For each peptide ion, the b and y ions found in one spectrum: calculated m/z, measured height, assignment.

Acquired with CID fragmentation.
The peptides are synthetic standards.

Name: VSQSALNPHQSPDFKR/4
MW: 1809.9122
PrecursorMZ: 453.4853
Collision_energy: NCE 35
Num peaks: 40
152.111 1 y2++
175.119 2 y1+
187.108 13 b2+
189.108 1 y4+++
221.459 1 y5+++
225.645 31 y3++
250.470 1 y6+++
283.158 1 y4++
293.156 1 y7+++
303.214 3 y2+
315.166 2 b3+
331.685 1 y5++
338.842 3 y8+++
371.193 13 y9+++
375.201 2 y6++
439.230 4 y7++
446.902 1 y11+++
450.282 1 y3+
467.741 1 b9++
473.235 4 b5+
499.592 100 y13+++
507.759 4 y8++
546.274 1 b15+++
556.286 21 y9++
575.286 4 b11++
586.320 2 b6+
613.307 13 y10++
662.362 3 y5+
669.849 8 y11++
681.326 15 b13++
700.362 2 b7+
705.368 9 y12++
748.884 30 y13++
749.394 30 y6+
797.415 1 b8+
877.453 1 y7+
1014.512 1 y8+
1062.533 1 b10+
1111.564 1 y9+
1149.565 1 b11+

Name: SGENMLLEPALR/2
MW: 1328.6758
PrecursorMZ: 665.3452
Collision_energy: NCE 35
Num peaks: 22
274.103 2 b3+
288.203 3 y2+
359.240 5 y3+
388.146 3 b4+
406.255 3 y7++
456.293 100 y4+
519.187 22 b5+
528.797 2 y9++
585.336 85 y5+
593.318 5 y10++
621.829 2 y11++
632.271 28 b6+
698.420 80 y6+
745.355 32 b7+
811.504 56 y7+
874.398 43 b8+
942.544 11 y8+
971.450 1 b9+
1042.487 2 b10+
1056.587 6 y9+
1155.571 7 b11+
1185.630 1 y10+

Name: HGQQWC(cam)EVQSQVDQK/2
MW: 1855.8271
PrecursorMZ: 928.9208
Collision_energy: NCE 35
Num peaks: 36
275.171 12 y2+
323.146 3 b3+
390.198 15 y3+
451.205 11 b4+
463.682 1 b7++
466.246 1 y8++
489.267 11 y4+
513.217 2 b8++
577.246 1 b9++
610.782 2 y10++
617.325 6 y5+
637.284 18 b5+
684.791 1 b11++
703.822 3 y11++
704.357 44 y6+
734.325 6 b12++
791.839 1 b13++
797.315 18 b6+
831.881 5 y13++
832.416 25 y7+
855.868 1 b14++
860.391 12 y14++
931.484 2 y8+
1025.426 52 b8+
1060.527 16 y9+
1153.484 44 b9+
1220.558 33 y10+
1240.516 11 b10+
1368.575 21 b11+
1406.637 24 y11+
1467.643 30 b12+
1534.695 9 y12+
1582.670 100 b13+
1662.754 8 y13+
1710.729 10 b14+
1719.776 6 y14+

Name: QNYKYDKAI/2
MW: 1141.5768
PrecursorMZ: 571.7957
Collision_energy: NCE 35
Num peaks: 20
203.139 10 y2+
243.109 1 b2+
305.166 2 y5++
331.234 8 y3+
349.169 1 b5++
369.213 15 y6++
406.172 4 b3+
446.261 13 y4+
450.745 6 y7++
470.730 14 b7++
506.248 100 b8++
507.766 39 y8++
534.267 14 b4+
609.324 22 y5+
697.330 1 b5+
737.419 11 y6+
812.357 8 b6+
900.483 13 y7+
940.452 11 b7+
1014.525 1 y8+

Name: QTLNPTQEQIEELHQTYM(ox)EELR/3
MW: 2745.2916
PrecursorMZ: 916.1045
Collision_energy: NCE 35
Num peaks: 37
288.203 10 y2+
343.198 8 b3+
417.246 10 y3+
457.241 20 b4+
479.221 2 y7++
546.288 5 y4+
554.293 4 b5+
611.780 30 y9++
668.322 22 y10++
693.324 10 y5+
783.400 9 b7+
797.364 39 y12++
831.410 12 b14++
853.906 29 y13++
856.387 22 y6+
895.439 38 b15++
945.963 1 b16++
957.435 33 y7+
982.457 100 y15++
1027.495 1 b17++
1040.501 2 b9+
1046.486 56 y16++
1085.493 24 y8+
1097.010 54 y17++
1101.013 2 b18++
1153.585 5 b10+
1165.534 4 b19++
1222.552 31 y9+
1230.055 3 b20++
1309.624 8 y21++
1335.636 8 y10+
1411.670 1 b12+
1464.679 6 y11+
1524.754 2 b13+
1593.721 5 y12+
1661.813 4 b14+
1963.907 1 y15+